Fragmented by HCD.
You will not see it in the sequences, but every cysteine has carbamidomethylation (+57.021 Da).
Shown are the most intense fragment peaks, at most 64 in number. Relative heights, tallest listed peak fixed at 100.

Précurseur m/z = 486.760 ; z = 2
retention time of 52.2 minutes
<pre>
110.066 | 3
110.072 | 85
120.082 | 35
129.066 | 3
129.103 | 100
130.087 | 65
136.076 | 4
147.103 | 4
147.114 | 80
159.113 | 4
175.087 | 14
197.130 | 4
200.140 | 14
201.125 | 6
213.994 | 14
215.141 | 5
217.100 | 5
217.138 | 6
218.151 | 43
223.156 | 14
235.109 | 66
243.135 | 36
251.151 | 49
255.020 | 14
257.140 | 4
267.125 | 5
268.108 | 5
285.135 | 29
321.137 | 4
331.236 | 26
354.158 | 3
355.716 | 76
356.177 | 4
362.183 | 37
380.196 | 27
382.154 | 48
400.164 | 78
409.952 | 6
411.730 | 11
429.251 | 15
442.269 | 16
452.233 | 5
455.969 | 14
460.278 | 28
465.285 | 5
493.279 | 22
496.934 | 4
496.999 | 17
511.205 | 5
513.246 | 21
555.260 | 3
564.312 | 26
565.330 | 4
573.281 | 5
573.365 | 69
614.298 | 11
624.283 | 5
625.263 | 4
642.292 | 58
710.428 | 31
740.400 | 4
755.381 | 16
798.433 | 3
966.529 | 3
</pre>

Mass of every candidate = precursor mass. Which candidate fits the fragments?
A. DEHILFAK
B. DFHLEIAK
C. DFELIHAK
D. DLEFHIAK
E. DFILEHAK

B
Tally of matched b and y ions: 4 for A, 12 for B, 6 for C, 6 for D and 6 for E.

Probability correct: 90%
Ions assigned:
- immonium H, 110.072
- immonium F, 120.082
- y(1)-H2O, 129.103
- y(1)-NH3, 130.087
- y(1), 147.114
- y(2)-H2O, 200.140
- y(2)-NH3, 201.125
- internal LE-CO, 215.141
- y(2), 218.151
- internal HL-CO, 223.156
- a(2), 235.109
- internal LE, 243.135
- internal HL, 251.151
- internal FH-CO, 257.140
- internal FH, 285.135
- y(3), 331.236
- y(6)++, 355.716
- internal HLE-H2O, 362.183
- internal HLE, 380.196
- b(3)-H2O, 382.154
- b(3), 400.164
- y(7)++, 429.251
- y(4)-H2O, 442.269
- y(4), 460.278
- internal HLEI, 493.279
- b(4), 513.246
- y(5), 573.365
- a(5), 614.298
- b(5)-H2O, 624.283
- b(5), 642.292
- y(6), 710.428
- b(6), 755.381